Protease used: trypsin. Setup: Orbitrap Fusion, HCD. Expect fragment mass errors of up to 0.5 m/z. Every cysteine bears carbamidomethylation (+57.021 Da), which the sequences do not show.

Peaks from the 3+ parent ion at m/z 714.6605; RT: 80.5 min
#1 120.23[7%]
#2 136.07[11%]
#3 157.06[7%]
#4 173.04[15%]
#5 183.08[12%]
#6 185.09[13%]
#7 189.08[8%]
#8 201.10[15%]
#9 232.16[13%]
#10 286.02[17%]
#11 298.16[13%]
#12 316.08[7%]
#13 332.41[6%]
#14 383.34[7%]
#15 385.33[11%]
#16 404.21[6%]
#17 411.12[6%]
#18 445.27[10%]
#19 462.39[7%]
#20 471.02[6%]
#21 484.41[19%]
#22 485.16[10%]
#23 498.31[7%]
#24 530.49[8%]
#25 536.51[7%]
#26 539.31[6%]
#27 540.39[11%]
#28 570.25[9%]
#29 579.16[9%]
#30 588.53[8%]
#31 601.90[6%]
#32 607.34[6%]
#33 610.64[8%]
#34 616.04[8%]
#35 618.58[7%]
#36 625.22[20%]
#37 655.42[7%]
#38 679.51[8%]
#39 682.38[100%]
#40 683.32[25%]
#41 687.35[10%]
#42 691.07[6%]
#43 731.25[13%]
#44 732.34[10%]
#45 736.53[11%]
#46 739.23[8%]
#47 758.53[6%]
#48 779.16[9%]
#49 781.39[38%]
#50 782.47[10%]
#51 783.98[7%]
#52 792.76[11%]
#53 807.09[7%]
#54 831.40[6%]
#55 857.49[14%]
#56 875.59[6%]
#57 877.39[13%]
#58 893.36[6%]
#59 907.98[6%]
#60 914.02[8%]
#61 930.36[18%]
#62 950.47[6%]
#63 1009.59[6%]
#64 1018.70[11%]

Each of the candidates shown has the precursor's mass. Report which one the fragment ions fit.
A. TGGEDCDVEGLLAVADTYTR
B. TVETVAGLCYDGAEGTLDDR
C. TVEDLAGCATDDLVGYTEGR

TVEDLAGCATDDLVGYTEGR, labeled C. Compare the matched b and y ions: 3 for A, 3 for B and 10 for C.

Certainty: 98%
Peak identities: 136.07 Y immonium, 183.08 b2-H2O, 201.10 b2, 232.16 y2, 445.27 b4 or y4-NH3, 462.39 y4, 607.34 y5-H2O, 625.22 y5, 682.38 y6, 683.32 y6 M+1, 731.25 b14++, 781.39 y7, 782.47 y7 M+1, 783.98 y15-H2O++, 792.76 y15++, 877.39 y8-NH3, 1009.59 y9